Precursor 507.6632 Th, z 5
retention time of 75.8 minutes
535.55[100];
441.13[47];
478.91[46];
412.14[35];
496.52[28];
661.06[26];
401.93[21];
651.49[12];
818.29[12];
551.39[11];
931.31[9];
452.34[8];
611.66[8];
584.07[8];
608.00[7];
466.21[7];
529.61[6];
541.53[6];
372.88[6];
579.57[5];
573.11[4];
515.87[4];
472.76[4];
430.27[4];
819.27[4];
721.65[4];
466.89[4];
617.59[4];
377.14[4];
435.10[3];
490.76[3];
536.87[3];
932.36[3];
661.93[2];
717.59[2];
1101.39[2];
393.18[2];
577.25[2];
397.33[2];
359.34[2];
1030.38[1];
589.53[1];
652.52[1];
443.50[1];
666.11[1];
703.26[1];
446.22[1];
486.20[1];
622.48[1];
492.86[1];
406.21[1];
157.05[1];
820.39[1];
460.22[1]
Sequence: AMGLSDQDIVALSGGHTIGAAHKER
Posterior probability: 0.90
Backbone bonds with an ion: 5 of 24
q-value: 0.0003
Protein match: L-ascorbate peroxidase, cytosolic (APX1, P48534)
Residues: 148-172
Organism: Pisum sativum
Measured neutral mass: 2533.280 Da
Assignments: 412.14: y12^3+; 441.13: y13^3+ or y8^2+; 478.91: y14^3+; 496.52: y15-H2O^3+ or y15-NH3^3+; 535.55: y16^3+; 573.11: y17^3+; 617.59: y12^2+; 651.49: b13^2+; 661.06: y13^2+; 717.59: y14^2+; 818.29: b8; 819.27: b8 M+1; 931.31: b9; 932.36: b9 M+1; 1101.39: b11

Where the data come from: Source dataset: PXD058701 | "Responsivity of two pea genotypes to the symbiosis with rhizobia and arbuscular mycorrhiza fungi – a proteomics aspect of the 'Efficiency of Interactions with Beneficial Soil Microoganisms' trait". Sample source (organism): Lathyrus oleraceus. Proteins were subjected to digestion with trypsin. Instrument: LTQ Orbitrap (fragmentation by CID). Low-resolution MS/MS; allow 0.5 m/z on fragment masses.